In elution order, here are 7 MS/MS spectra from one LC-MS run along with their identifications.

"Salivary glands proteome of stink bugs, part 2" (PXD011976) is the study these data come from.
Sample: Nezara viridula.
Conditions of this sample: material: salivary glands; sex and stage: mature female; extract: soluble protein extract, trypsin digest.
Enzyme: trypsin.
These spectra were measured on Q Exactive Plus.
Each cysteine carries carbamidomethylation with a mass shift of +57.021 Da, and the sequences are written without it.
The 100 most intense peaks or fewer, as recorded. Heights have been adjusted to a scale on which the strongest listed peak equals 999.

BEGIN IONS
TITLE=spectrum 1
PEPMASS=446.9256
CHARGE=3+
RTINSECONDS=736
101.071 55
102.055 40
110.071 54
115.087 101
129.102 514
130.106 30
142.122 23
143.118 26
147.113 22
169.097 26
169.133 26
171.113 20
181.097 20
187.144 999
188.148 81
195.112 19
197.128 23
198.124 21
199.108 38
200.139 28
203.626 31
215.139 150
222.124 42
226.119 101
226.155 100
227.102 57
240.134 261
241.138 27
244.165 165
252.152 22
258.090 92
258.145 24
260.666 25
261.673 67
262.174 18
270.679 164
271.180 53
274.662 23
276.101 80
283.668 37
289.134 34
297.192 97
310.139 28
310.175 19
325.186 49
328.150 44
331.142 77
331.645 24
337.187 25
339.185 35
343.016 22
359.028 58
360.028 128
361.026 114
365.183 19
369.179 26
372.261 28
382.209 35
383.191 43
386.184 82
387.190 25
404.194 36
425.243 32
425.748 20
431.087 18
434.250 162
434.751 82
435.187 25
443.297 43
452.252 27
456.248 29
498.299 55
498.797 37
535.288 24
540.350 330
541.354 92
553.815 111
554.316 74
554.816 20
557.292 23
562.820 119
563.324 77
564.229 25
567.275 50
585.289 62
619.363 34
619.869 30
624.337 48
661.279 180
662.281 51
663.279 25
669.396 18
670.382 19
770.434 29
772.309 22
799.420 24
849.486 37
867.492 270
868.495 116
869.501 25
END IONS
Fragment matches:
- y1, 147.113
- y2, 244.165
- y3, 372.261
- y4, 443.297
- y5, 540.350
- y5²⁺, 270.679
- y6, 669.396
- y7, 770.434
- y8, 867.492
- y8²⁺, 434.250
- y9²⁺, 498.299
- y10²⁺, 562.820
- y11²⁺, 619.363
- b2, 215.139
- b6, 670.382
- b7, 799.420
- y1-H2O, 129.102
- y2-H2O, 226.155
- y8-H2O, 849.486
- y8-H2O²⁺, 425.243
- y10-H2O²⁺, 553.815
- b2-H2O, 197.128
- a2, 187.144
- internal PA, 169.097
- internal PT-CO, 171.113
- internal PT-H2O, 181.097
- internal PT, 199.108
- internal AK, 200.139
- internal EP, 227.102
- internal EK-H2O, 240.134
- internal EK, 258.145
- internal PAK, 297.192
- internal PTE-H2O, 310.139
- internal PTE, 328.150
- internal EKPT, 456.248
- internal PTEPAK, 624.337
- immonium E, 102.055
- y1-H2O+i, 130.106
- a2+i, 188.148
- internal EK-H2O+i, 241.138
- y5²⁺+i, 271.180
- y8-H2O²⁺+i, 425.748
- y8²⁺+i, 434.751
- y9²⁺+i, 498.797
- y5+i, 541.354
- y10-H2O²⁺+i, 554.316
- y10-H2O²⁺+2i, 554.816
- y10²⁺+i, 563.324
- y11²⁺+i, 619.869
- y8+i, 868.495
- y8+2i, 869.501
Suggested sequence: TIEKPTEPAKPK
Confidence: near certain
PTMs: none | Calculated mass: 1337.7555 Da | Share of listed intensity explained: 69% | Protein: Large ribosomal subunit protein eL33 (NEZAVI_LOCUS12066, A0A9P0HKL9) | Residues: 25-36

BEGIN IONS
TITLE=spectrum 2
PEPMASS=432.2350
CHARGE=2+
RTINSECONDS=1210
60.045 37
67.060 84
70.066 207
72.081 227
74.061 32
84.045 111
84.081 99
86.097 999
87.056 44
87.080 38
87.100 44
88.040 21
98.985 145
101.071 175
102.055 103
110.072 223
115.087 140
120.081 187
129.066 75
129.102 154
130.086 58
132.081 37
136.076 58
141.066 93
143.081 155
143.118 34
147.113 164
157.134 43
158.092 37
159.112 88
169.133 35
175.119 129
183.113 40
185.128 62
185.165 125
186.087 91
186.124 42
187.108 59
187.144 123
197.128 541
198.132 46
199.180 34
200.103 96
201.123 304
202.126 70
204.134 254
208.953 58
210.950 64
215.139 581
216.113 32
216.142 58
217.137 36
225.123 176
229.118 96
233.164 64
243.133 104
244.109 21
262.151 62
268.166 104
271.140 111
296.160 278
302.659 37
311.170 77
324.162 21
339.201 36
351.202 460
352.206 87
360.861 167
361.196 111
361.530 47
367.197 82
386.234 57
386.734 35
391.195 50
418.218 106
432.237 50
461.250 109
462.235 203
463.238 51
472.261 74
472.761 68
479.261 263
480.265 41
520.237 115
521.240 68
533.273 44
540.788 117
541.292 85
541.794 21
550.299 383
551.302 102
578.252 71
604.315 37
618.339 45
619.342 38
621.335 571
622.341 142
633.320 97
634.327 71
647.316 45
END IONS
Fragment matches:
- y1, 147.113
- y2, 204.134
- y3, 351.202
- y4, 479.261
- y5, 550.299
- y6, 621.335
- y6²⁺, 311.170
- b2, 243.133
- y1-H2O, 129.102
- y1-NH3, 130.086
- y2-H2O, 186.124
- y2-NH3, 187.108
- y4-H2O, 461.250
- y4-NH3, 462.235
- y5-NH3, 533.273
- y6-NH3²⁺, 302.659
- b2-H2O, 225.123
- b3-H2O, 296.160
- b4-H2O, 367.197
- a1, 102.055
- a2, 215.139
- precursor²⁺, 432.237
- internal AA-CO, 115.087
- internal AA, 143.081
- internal LA-CO, 157.134
- internal LA, 185.128
- internal AQ, 200.103
- internal AAQ, 271.140
- immonium E-H2O, 84.045
- immonium K-NH3, 84.081
- immonium L/I, 86.097
- immonium Q, 101.071
- immonium F, 120.081
- immonium L/I+i, 87.100
- a2+i, 216.142
- y3+i, 352.206
- y4-NH3+i, 463.238
- y4+i, 480.265
- y5+i, 551.302
- y6+i, 622.341
Suggested sequence: ELAAQFGK
Confidence: near certain
PTMs: none | Calculated mass: 862.4549 Da | Share of listed intensity explained: 58% | Protein: PABS domain-containing protein (NEZAVI_LOCUS11106, A0A9P0HGS0) | Residues: 99-106

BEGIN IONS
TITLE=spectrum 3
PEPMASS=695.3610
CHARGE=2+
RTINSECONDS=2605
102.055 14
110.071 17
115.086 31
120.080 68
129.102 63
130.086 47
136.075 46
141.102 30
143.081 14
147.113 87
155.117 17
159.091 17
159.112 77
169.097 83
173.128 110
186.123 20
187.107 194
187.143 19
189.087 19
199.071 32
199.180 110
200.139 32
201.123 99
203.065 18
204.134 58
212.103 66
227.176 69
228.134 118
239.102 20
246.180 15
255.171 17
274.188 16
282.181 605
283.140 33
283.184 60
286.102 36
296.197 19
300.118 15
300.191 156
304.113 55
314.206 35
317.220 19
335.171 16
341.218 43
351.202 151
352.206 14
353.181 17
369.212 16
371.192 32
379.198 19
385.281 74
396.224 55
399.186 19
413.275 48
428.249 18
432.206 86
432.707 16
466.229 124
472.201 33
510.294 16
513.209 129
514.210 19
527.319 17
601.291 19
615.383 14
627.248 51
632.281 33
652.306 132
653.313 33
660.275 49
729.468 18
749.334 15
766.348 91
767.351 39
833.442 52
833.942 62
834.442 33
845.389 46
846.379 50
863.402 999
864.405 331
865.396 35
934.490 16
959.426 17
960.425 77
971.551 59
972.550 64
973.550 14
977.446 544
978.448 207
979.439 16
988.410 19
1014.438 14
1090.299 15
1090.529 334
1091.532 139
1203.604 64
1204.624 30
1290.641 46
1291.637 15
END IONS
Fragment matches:
- y1, 147.113
- y2, 204.134
- y3, 351.202
- y4, 466.229
- y5, 652.306
- y6, 766.348
- y7, 863.402
- y7²⁺, 432.206
- y8, 977.446
- y9, 1090.529
- y10, 1203.604
- y11, 1290.641
- b2, 187.107
- b3, 300.191
- b4, 413.275
- b5, 527.319
- y1-H2O, 129.102
- y1-NH3, 130.086
- y2-H2O, 186.123
- y7-H2O, 845.389
- y7-NH3, 846.379
- y8-H2O, 959.426
- y8-NH3, 960.425
- b2-H2O, 169.097
- b3-H2O, 282.181
- b5-NH3, 510.294
- a2, 159.112
- a4, 385.281
- internal SI-CO, 173.128
- internal II-CO, 199.180
- internal IN-CO, 200.139
- internal SI, 201.123
- internal NP, 212.103
- internal II, 227.176
- internal IN, 228.134
- internal SII-H2O, 296.197
- internal SII, 314.206
- internal IIN, 341.218
- internal SIIN, 428.249
- internal PNWD, 513.209
- internal PNWDF, 660.275
- immonium F, 120.080
- immonium W, 159.091
- b3-H2O+i, 283.184
- y3+i, 352.206
- y7²⁺+i, 432.707
- internal PNWD+i, 514.210
- y5+i, 653.313
- y6+i, 767.351
- y7+i, 864.405
- y8+i, 978.448
- y9+i, 1091.532
- y11+i, 1291.637
Suggested sequence: VSIINPNWDFGK
Confidence: near certain
PTMs: none | Calculated mass: 1388.7089 Da | Share of listed intensity explained: 83% | Protein: Vesicle-fusing ATPase (NEZAVI_LOCUS5913, A0A9P0MH30) | Residues: 205-216

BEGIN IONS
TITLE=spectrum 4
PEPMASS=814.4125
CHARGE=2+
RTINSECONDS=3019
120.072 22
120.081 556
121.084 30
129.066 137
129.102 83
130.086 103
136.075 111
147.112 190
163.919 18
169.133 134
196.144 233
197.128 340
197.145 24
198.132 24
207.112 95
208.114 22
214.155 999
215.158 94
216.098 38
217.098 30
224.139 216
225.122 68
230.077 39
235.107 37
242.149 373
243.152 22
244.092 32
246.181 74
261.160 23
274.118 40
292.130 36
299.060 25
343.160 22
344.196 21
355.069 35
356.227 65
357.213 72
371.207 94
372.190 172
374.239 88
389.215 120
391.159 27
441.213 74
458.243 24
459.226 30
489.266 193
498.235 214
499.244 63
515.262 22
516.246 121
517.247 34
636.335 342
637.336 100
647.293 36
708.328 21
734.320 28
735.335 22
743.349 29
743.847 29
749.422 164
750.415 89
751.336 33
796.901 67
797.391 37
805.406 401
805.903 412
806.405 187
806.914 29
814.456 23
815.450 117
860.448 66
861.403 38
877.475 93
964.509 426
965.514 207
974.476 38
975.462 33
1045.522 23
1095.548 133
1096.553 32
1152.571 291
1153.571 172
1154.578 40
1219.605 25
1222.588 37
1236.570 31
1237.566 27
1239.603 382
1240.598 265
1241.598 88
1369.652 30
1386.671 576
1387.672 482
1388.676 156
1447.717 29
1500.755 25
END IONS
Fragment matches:
- y1, 147.112
- y2, 246.181
- y3, 374.239
- y4, 489.266
- y5, 636.335
- y6, 749.422
- y7, 877.475
- y8, 964.509
- y9, 1095.548
- y10, 1152.571
- y11, 1239.603
- y12, 1386.671
- b2, 242.149
- b3, 389.215
- y1-H2O, 129.102
- y1-NH3, 130.086
- y3-H2O, 356.227
- y3-NH3, 357.213
- y7-NH3, 860.448
- y12-NH3, 1369.652
- b2-H2O, 224.139
- b2-NH3, 225.122
- b3-H2O, 371.207
- b3-NH3, 372.190
- b4-H2O, 458.243
- b4-NH3, 459.226
- b5-H2O, 515.262
- b5-NH3, 516.246
- b7-NH3, 734.320
- b9-H2O, 974.476
- b9-NH3, 975.462
- b11-H2O, 1236.570
- a2, 214.155
- precursor-H2O²⁺, 805.406
- internal FS-CO, 207.112
- internal SQ, 216.098
- internal FS-H2O, 217.098
- internal FS, 235.107
- internal DQ, 244.092
- internal IF, 261.160
- internal FSG-H2O, 274.118
- internal FSG, 292.130
- internal DQV, 343.160
- internal FDQ, 391.159
- immonium F, 120.081
- immonium F+i, 121.084
- internal FS-CO+i, 208.114
- a2+i, 215.158
- b2+i, 243.152
- b5-NH3+i, 517.247
- y5+i, 637.336
- precursor-H2O²⁺+i, 805.903
- precursor-H2O²⁺+2i, 806.405
- y8+i, 965.514
- y9+i, 1096.553
- y10+i, 1153.571
- y10+2i, 1154.578
- b11-H2O+i, 1237.566
- y11+i, 1240.598
- y11+2i, 1241.598
- y12+i, 1387.672
- y12+2i, 1388.676
Suggested sequence: QIFSGMSQIFDQVK
Confidence: near certain
PTMs: none | Calculated mass: 1626.8076 Da | Share of listed intensity explained: 81% | Protein: L-type lectin-like domain-containing protein (NEZAVI_LOCUS12442, A0A9P0MVE5) | Residues: 170-183

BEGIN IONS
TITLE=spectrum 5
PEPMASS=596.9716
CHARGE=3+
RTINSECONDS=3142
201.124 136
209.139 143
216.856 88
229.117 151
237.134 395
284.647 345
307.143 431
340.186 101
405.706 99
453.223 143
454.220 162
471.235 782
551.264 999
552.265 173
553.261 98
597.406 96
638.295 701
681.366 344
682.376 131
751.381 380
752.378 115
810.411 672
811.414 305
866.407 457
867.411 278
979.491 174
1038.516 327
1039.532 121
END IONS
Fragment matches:
- y2, 307.143
- y4, 551.264
- y5, 638.295
- y6, 751.381
- y7, 866.407
- y8, 979.491
- b2, 237.134
- b4, 471.235
- b5²⁺, 284.647
- b6, 681.366
- b7, 810.411
- b7²⁺, 405.706
- b9, 1038.516
- b4-H2O, 453.223
- a2, 209.139
- internal LS, 201.124
- internal LD, 229.117
- internal PLE, 340.186
- y4+i, 552.265
- b6+i, 682.376
- y6+i, 752.378
- b7+i, 811.414
- y7+i, 867.411
Suggested sequence: HVSFPLELDLSPFCK
Confidence: near certain
PTMs: only the fixed ones | Calculated mass: 1787.8916 Da | Share of listed intensity explained: 93% | Protein: Ubiquitin carboxyl-terminal hydrolase (NEZAVI_LOCUS8621, A0A9P0HBW6) | Residues: 707-721

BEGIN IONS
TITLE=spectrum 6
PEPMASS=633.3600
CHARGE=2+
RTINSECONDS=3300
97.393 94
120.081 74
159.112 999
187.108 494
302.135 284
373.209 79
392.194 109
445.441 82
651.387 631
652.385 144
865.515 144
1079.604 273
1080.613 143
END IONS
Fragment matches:
- y5, 651.387
- y7, 865.515
- y9, 1079.604
- b2, 187.108
- b3, 302.135
- a2, 159.112
- internal PFF, 392.194
- immonium F, 120.081
- y5+i, 652.385
- y9+i, 1080.613
Suggested sequence: SVDVTIPFFLK
Confidence: very likely
PTMs: none | Calculated mass: 1264.7067 Da | Share of listed intensity explained: 93% | Protein: glutathione transferase (NEZAVI_LOCUS14416, A0A9P0HR35) | Residues: 120-130

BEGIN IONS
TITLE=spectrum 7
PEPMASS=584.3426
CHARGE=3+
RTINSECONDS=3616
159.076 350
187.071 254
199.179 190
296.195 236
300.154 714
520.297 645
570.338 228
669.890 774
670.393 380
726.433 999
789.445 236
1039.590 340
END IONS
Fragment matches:
- y7, 789.445
- y9, 1039.590
- y9²⁺, 520.297
- y12²⁺, 669.890
- y13²⁺, 726.433
- b2, 187.071
- b3, 300.154
- a2, 159.076
- y12²⁺+i, 670.393
Suggested sequence: DAIISLVHLLQATTQK
Confidence: very likely
PTMs: none | Calculated mass: 1749.9989 Da | Share of listed intensity explained: 88% | Protein: Uncharacterized protein (NEZAVI_LOCUS15653, A0A9P0HUN6) | Residues: 38-53